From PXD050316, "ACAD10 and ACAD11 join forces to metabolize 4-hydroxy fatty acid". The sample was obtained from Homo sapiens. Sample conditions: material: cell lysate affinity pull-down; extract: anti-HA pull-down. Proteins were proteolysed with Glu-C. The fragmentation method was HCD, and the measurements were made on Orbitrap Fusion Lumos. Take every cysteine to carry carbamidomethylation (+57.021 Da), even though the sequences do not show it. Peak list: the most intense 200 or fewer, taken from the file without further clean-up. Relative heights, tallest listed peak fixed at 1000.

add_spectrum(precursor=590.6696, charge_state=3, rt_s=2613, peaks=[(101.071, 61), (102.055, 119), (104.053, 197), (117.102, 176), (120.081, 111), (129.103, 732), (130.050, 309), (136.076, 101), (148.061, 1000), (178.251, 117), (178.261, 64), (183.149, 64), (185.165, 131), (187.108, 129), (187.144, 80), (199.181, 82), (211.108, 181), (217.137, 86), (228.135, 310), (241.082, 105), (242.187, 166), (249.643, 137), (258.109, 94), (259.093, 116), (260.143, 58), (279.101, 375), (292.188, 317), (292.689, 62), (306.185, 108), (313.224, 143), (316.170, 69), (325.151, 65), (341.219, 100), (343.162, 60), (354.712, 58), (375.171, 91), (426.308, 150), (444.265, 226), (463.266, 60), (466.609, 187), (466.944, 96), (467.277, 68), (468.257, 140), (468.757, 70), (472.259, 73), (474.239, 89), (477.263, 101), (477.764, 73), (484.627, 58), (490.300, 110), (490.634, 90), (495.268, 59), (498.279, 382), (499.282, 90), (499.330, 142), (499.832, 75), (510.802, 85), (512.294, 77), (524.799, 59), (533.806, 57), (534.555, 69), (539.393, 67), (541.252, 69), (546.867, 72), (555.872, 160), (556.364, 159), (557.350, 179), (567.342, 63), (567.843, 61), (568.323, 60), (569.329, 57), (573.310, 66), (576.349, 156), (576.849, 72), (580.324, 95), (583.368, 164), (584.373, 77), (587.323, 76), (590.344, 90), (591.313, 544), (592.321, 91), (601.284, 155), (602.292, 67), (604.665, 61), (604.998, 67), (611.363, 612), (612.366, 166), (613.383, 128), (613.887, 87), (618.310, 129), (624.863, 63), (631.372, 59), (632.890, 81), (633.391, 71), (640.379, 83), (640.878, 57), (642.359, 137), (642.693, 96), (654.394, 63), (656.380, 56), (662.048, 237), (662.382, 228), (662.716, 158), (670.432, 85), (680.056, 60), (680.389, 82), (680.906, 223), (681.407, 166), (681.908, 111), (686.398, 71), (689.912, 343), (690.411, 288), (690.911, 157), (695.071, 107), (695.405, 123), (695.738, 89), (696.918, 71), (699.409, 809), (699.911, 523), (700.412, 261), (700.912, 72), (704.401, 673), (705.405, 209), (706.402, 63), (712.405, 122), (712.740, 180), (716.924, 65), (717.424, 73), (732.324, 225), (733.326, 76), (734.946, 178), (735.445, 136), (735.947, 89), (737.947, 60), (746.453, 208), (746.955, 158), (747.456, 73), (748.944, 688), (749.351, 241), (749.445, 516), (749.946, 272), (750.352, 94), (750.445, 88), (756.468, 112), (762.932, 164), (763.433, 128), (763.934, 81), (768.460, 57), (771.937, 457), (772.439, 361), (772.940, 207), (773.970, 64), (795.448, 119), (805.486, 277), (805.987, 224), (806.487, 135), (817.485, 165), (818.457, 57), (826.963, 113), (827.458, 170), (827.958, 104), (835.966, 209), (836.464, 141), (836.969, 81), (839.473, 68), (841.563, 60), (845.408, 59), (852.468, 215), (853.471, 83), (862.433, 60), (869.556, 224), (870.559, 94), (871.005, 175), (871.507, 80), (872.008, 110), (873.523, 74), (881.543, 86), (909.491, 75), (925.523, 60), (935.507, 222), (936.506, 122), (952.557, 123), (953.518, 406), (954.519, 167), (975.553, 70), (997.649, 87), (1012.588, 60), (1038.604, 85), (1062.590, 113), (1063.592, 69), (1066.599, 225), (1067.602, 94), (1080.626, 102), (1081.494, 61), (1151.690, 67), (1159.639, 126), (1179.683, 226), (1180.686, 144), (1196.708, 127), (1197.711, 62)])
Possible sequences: {"VQNRIPSGTILKALME": "secure"}
Monoisotopic mass: 1768.9869 Da; Explained intensity: 46%; Backbone bonds with an ion: 14 of 15; Protein's organism: Homo sapiens; Order not fixed by the main ion series: N3-R4
Labelled peaks:
* 101.07 = Q immonium
* 102.06 = E immonium
* 104.05 = M immonium
* 130.05 = y1-H2O
* 148.06 = y1
* 211.11 = b2-NH3
* 228.14 = b2
* 242.19 = int. LK
* 249.64 = b4^2
* 279.10 = y2
* 306.19 = b5^2
* 313.22 = int. LKA
* 316.17 = int. ALM
* 325.15 = b3-NH3
* 343.16 = int. PSGT
* 354.71 = b6^2
* 426.31 = int. ILKA
* 444.27 = int. KALM
* 468.26 = b9-H2O^2
* 468.76 = b9-H2O^2 iso1
* 477.26 = b9^2
* 477.76 = b9^2 iso1
* 498.28 = b4
* 499.28 = b4 iso1
* 512.29 = int. QNRI
* 524.80 = b10-H2O^2
* 533.81 = b10^2
* 569.33 = int. PSGTIL
* 573.31 = y5-H2O
* 580.32 = y11^2
* 583.37 = a5
* 584.37 = a5 iso1
* 611.36 = b5
* 612.37 = b5 iso1
* 654.39 = b12^2
* 680.91 = b13-H2O^2
* 681.41 = b13-H2O^2 iso1
* 681.91 = b13-H2O^2 iso2
* 689.91 = b13^2
* 690.41 = b13^2 iso1
* 690.91 = b13^2 iso2
* 704.40 = y6
* 705.41 = y6 iso1
* 706.40 = y6 iso2
* 737.95 = b14-NH3^2
* 746.45 = b14^2
* 746.96 = b14^2 iso1
* 747.46 = b14^2 iso2
* 762.93 = y14-H2O^2
* 763.43 = y14-H2O^2 iso1
* 763.93 = y14-H2O^2 iso2
* 771.94 = y14^2
* 772.44 = y14^2 iso1
* 772.94 = y14^2 iso2
* 795.45 = b7
* 817.49 = y7
* 826.96 = y15-H2O^2
* 827.46 = y15-NH3^2
* 827.96 = y15-NH3^2 iso1
* 835.97 = y15^2
* 836.46 = y15^2 iso1
* 836.97 = y15^2 iso2
* 852.47 = b8
* 853.47 = b8 iso1
* 925.52 = a9
* 935.51 = b9-H2O
* 936.51 = b9-H2O iso1
* 953.52 = b9
* 954.52 = b9 iso1
* 975.55 = y9
* 1038.60 = a10
* 1062.59 = y10
* 1063.59 = y10 iso1
* 1066.60 = b10
* 1067.60 = b10 iso1
* 1151.69 = a11
* 1159.64 = y11
* 1179.68 = b11
* 1180.69 = b11 iso1